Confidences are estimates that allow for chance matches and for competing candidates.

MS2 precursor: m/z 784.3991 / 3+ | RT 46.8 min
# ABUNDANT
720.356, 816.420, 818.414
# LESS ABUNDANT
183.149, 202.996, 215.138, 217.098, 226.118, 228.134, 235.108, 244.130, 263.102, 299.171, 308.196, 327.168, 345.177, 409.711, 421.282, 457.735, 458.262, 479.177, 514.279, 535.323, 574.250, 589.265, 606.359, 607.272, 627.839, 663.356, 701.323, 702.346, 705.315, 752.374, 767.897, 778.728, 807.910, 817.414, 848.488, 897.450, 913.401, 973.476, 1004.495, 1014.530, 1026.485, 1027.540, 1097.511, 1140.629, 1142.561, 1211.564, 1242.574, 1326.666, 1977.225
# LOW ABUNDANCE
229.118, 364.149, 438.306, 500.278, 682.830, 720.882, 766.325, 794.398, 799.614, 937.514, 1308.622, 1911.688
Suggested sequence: FDTDKLPPILNALETTNNGQK, carrying a sodium ion in place of a proton (+21.982 Da) at an undetermined site
Certainty: 0.90
Protein match: ATP synthase subunit beta (CTHT_0006240, G0RYC9)
Position in protein: 67-87
Species: Chaetomium thermophilum
Fragment assignments: {"y8": 913.401, "y9": 1026.485, "y10": 1097.511, "y11": 1211.564, "y14++": 767.897, "y15++": 816.420, "b2": 263.102, "b3": 364.149, "b4": 479.177, "b5": 607.272, "b6": 720.356, "b7": 817.414, "b8++": 457.735, "b9": 1027.540, "b9++": 514.279, "b10": 1140.629, "b11++": 627.839, "b12++": 663.356, "y15-NH3++": 807.910, "b5-H2O": 589.265, "b6-H2O": 702.346, "a2": 235.108, "prec-NH3+++": 778.728, "int. LN": 228.134, "int. DK": 244.130, "int. LNA": 299.171, "int. LPP": 308.196, "int. TDK-H2O": 327.168, "int. TDK": 345.177, "int. LPPI": 421.282, "int. TDKL": 458.262, "int. PPILN": 535.323, "int. PPILNA": 606.359}

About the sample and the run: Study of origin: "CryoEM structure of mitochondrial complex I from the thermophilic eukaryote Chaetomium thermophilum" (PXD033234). Sample origin: Thermochaetoides thermophila. Sample details: material: purified mitochondrial complex I. Protease used: trypsin. The peptide ions were fragmented by HCD; the mass spectrometer was Orbitrap Fusion Lumos.